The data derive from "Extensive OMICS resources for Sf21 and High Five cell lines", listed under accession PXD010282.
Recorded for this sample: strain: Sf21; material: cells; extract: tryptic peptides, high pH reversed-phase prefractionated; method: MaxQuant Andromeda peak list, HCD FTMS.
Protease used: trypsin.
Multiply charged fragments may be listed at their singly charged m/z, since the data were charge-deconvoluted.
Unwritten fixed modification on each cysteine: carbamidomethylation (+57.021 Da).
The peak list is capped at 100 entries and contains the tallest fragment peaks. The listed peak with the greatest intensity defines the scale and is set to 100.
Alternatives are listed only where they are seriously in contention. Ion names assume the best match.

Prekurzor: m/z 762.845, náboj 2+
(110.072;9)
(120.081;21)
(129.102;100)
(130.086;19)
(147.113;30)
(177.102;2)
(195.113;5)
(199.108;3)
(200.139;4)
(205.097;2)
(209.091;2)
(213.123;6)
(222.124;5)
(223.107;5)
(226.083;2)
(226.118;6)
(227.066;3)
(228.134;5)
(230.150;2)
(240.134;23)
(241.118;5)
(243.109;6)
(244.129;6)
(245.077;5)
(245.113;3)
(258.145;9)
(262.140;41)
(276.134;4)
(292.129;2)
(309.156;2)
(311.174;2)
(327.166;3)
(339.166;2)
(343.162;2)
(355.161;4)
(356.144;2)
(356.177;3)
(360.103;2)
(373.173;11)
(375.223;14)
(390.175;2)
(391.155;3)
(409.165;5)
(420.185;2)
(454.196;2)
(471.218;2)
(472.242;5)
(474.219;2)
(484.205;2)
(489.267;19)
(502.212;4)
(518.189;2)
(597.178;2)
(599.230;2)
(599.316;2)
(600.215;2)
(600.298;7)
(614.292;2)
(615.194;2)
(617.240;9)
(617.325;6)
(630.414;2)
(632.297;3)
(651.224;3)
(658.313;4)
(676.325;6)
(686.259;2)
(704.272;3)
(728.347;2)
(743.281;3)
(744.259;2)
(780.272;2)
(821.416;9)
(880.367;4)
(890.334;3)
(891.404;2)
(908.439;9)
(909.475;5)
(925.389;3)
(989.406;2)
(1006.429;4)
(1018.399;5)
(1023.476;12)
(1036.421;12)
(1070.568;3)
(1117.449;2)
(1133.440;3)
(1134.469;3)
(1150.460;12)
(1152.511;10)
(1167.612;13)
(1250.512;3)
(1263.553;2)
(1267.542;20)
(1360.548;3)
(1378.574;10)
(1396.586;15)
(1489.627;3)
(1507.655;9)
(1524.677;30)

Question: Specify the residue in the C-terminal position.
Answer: Lysine, symbol K.

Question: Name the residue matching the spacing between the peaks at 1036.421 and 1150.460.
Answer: Gap of 114.039 observed, consistent with residue mass 114.043 for asparagine (N).

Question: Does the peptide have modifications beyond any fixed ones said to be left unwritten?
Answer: No reportable modification.

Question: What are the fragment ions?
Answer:
- 147.11: y1+ +K
- 262.14: y2+ +D
- 375.22: y3+ +L
- 489.27: y4+ +N
- 617.33: y5+ +Q
- 821.42: y7+ +GF
- 908.44: y8+ +S
- 1023.48: y9+ +D
- 1152.51: y10+ +E
- 1267.54: y11+ +D
- 1396.59: y12+ +E
- 258.15: b2+ +KE
- 373.17: b3+ +D
- 502.21: b4+ +E
- 617.24: b5+ +D
- 704.27: b6+ +S
- 1036.42: b9+ +GFQ
- 1150.46: b10+ +N
- 1263.55: b11+ +L
- 1378.57: b12+ +D
- 129.10: y1-H2O+
- 130.09: y1-NH3+
- 244.13: y2-H2O+
- 245.11: y2-NH3+
- 472.24: y4-NH3+
- 599.32: y5-H2O+
- 600.30: y5-NH3+
- 1250.51: y11-NH3+
- 240.13: b2-H2O+
- 241.12: b2-NH3+
- 355.16: b3-H2O+
- 356.14: b3-NH3+
- 484.21: b4-H2O+
- 599.23: b5-H2O+
- 600.22: b5-NH3+
- 686.26: b6-H2O+
- 743.28: b7-H2O+
- 1133.44: b10-NH3+
- 230.15: a2+
- 474.22: a4+
- 1524.68: p+
- 177.10: GF-CO internal
- 200.14: NL-CO internal
- 205.10: GF internal
- 227.07: ED-H2O internal
- 228.13: NL internal
- 243.11: QN internal
- 245.08: ED internal
- 276.13: FQ internal
- 292.13: SGF internal
- 343.16: NLD internal
- 360.10: DED internal
- 390.18: FQN internal
- 420.19: SGFQ internal
- 471.22: QNLD internal
- 120.08: immonium F

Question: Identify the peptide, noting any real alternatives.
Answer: KEDEDSGFQNLDK
How sure: secure, 99%
Close rivals: none in contention

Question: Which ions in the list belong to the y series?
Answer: y1, y2, y3, y4, y5, y7, y8, y9, y10, y11 and y12.

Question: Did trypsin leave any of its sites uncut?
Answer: 1 in total, after K1.

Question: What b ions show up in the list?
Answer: b2, b3, b4, b5, b6, b9, b10, b11 and b12.

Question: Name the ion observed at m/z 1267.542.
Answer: The peak at m/z 1267.542 belongs to y11+, i.e. the last 11 residues (DEDSGFQNLDK), charge 1+.